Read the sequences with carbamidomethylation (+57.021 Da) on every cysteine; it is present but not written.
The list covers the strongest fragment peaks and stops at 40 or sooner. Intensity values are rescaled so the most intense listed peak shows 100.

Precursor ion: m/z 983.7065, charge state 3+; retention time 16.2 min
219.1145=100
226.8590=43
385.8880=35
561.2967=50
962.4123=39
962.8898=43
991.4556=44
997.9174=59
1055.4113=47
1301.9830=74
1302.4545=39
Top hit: AFEDDDM[Oxidation]DADNTEDDKDEADDASQQK (60%)
Ions assigned:
ion	m/z
b2	219.1145
y18 2+	997.9174
y5	561.2967
y19 2+	1055.4113

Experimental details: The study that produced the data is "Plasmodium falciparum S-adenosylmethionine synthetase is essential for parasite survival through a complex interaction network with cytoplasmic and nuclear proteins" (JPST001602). Sample conditions: organism: Plasmodium falciparum; strain: NF54; extract: streptavidin pull-down of biotinylated proteins; method: nanoLC-MS/MS Orbitrap Exploris 480 DDA positive mode. The proteins were cleaved with trypsin. Fragmentation by HCD.